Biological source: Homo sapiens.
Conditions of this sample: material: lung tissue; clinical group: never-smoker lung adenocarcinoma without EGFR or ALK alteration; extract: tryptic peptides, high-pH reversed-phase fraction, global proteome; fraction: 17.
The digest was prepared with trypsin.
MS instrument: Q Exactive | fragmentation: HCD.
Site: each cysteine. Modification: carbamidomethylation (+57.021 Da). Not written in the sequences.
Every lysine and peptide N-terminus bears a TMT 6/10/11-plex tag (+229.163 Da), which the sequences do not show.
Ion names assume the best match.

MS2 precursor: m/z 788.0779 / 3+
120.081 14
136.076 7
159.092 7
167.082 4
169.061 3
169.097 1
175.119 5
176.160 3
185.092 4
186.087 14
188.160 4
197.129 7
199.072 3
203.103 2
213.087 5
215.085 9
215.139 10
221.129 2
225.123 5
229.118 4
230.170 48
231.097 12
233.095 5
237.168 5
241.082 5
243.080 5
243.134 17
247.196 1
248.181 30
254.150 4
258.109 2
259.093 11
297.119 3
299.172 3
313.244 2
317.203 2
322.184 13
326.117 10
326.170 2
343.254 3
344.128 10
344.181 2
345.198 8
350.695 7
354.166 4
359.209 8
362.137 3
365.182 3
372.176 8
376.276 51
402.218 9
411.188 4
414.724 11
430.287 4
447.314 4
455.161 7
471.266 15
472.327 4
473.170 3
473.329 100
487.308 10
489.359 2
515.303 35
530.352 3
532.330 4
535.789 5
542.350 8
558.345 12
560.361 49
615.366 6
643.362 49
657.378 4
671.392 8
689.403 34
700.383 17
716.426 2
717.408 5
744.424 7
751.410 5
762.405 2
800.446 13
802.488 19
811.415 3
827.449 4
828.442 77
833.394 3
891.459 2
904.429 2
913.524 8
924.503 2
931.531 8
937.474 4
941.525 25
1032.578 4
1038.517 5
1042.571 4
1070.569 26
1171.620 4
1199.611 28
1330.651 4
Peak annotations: y1 +K at 376.28, y2 +P at 473.33, y2 2+ at 237.17, y3 +S at 560.36, y4 +E at 689.40, y5 +L at 802.49, y6 +E at 931.53, y7 +T at 1032.58, b1 +D at 345.20, b2 +G at 402.22, b3 +L at 515.30, b4 +Q at 643.36, b5 +G at 700.38, b6 +Q at 828.44, b7 +L at 941.53, b8 +E at 1070.57, b9 +E at 1199.61, b10 +M at 1330.65, y3-H2O at 542.35, y4-H2O at 671.39, y6-H2O at 913.52, b6-NH3 at 811.42, b7-NH3 at 924.50, a1 at 317.20, a3 at 487.31, a4 at 615.37, a6 at 800.45, a8 at 1042.57, a9 at 1171.62, int(SP-H2O) at 167.08, int(SP) at 185.09, int(QG) at 186.09, int(TE-CO) at 203.10, int(TE-H2O) at 213.09, int(MT-H2O) at 215.09, int(LE-CO) at 215.14, int(LE-H2O) at 225.12, int(TE) at 231.10, int(MT) at 233.10, int(EE-H2O) at 241.08, int(LE) at 243.13, int(EE) at 259.09, int(GLQ) at 299.17, int(TEL-H2O) at 326.17, int(EMT-H2O) at 344.13, int(TEL) at 344.18, int(LEE-H2O) at 354.17, int(EMT) at 362.14, int(LEE) at 372.18, tag ion at 230.17
Candidate: DGLQGQLEEMTELESPK
Match probability: 0.99
Competing matches: none
Mods: only the fixed ones; Formula: C95[13C]8H170N22[15N]2O36S; Calculated mass: 2361.2139 Da; Mass error: -0.9 ppm; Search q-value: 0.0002; From protein: Keratinocyte-associated protein 3 (KRTCAP3, Q53RY4); Location: 200-216; Protein's organism: Homo sapiens; Precursor neutral mass: 2361.212 Da